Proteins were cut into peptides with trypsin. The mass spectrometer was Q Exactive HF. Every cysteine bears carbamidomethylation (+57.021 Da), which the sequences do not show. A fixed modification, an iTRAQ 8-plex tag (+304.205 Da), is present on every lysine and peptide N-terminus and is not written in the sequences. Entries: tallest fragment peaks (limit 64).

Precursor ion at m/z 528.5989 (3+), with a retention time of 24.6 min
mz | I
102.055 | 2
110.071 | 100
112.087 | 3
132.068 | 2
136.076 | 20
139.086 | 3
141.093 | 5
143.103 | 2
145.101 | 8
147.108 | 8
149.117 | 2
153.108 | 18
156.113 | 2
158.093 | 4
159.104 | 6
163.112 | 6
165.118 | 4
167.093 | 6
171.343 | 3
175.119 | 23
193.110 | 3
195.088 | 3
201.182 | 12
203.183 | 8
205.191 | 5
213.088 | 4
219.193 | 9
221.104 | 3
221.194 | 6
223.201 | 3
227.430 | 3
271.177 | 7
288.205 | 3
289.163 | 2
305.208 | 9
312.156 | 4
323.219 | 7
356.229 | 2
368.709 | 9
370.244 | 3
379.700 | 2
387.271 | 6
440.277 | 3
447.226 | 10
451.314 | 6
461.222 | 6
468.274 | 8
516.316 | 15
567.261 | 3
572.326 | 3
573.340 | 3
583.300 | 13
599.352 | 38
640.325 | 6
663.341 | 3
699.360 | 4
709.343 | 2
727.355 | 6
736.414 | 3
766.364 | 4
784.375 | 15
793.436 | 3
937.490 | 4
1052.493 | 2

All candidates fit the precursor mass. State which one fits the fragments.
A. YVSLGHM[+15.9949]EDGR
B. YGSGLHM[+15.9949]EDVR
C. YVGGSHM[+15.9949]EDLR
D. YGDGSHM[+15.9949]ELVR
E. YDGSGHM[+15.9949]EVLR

E fits best. Matching the b and y ions to the spectrum gives 2 for A, 2 for B, 4 for C, 8 for D and 11 for E.

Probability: 0.99
Marked peaks: [(110.07, "Imm-H"), (599.35, "y5-CH4SO"), (175.12, "y1"), (136.08, "Imm-Y"), (516.32, "y4"), (784.38, "b5"), (583.30, "b2"), (468.27, "b1"), (271.18, "y2-NH3"), (387.27, "y3"), (167.09, "int. GH-CO"), (640.33, "b3"), (727.36, "b4"), (461.22, "b6 2+"), (158.09, "y1-NH3"), (937.49, "y9-CH4SO"), (699.36, "a4"), (766.36, "b5-H2O"), (195.09, "int. GH"), (793.44, "y7-CH4SO"), (663.34, "y5"), (440.28, "a1"), (112.09, "Imm-R-NH3"), (288.21, "y2"), (736.41, "y6-CH4SO"), (370.24, "y3-NH3"), (102.06, "Imm-E"), (709.34, "b4-H2O")]